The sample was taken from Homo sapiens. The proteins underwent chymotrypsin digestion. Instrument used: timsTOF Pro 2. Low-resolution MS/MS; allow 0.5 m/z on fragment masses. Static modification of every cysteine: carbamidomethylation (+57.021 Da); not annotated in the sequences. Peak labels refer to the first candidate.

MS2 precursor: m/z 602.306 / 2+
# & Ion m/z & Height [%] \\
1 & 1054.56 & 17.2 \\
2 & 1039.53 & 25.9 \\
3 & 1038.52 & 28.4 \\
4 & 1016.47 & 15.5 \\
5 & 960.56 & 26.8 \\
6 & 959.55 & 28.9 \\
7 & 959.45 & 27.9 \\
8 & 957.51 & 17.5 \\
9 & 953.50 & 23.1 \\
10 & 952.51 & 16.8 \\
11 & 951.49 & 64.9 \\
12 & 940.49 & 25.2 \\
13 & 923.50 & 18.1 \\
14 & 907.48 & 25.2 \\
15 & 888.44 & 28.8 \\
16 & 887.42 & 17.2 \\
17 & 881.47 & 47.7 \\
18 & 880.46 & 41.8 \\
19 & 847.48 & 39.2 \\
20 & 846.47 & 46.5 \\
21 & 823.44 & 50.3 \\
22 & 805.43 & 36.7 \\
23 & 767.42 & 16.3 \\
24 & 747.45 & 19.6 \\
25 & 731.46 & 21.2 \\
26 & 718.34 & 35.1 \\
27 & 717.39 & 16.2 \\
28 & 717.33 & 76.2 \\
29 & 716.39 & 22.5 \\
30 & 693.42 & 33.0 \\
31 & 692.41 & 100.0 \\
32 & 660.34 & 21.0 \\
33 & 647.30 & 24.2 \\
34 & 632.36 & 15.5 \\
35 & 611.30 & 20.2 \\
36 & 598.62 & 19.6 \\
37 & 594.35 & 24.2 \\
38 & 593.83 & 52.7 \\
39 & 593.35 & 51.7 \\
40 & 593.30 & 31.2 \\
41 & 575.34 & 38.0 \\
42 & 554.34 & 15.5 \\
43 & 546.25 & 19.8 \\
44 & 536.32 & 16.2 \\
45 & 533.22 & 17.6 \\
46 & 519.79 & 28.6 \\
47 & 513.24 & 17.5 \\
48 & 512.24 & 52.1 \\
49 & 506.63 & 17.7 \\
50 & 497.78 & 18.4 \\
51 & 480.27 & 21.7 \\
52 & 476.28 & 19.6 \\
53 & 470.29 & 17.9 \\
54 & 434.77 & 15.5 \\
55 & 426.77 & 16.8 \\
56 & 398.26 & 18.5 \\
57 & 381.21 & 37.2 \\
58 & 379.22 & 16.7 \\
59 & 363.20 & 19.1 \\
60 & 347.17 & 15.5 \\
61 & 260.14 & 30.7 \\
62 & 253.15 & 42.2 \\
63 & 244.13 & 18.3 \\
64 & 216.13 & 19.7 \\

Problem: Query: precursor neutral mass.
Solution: With 1.00728 as the proton mass, (m/z − 1.00728) × 2 = 1202.597 Da.

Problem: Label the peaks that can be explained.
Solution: {"y_2 +SF": 253.15, "y_4 +GA": 381.21, "y_5 +M": 512.24, "y_6 +V": 611.30, "y_9 +KTI": 953.50, "b_3 +SYK": 379.22, "b_4 +T": 480.27, "b_6 +IV": 692.41, "b_7 +M": 823.44, "b_8 +G": 880.46, "b_9 +A": 951.49, "b_10 +S": 1038.52, "y_4-18": 363.20, "b_5-18": 575.34, "b_7-18": 805.43, "a_9": 923.50, "y_5 isotope": 513.24, "b_6 isotope": 693.42, "b_9 isotope": 952.51}

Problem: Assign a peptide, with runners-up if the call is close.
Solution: SYKTIVMGASF (prob. 99%)

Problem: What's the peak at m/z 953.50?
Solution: m/z 953.50 corresponds to y_9, i.e. the last 9 residues (KTIVMGASF), charge 1+.

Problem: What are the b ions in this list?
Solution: b3, b4, b6, b7, b8, b9 and b10.

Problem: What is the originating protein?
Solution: Transaldolase (TALDO1, P37837), residues 228 to 238.

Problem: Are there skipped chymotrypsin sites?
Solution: The peptide has 1, after Y2.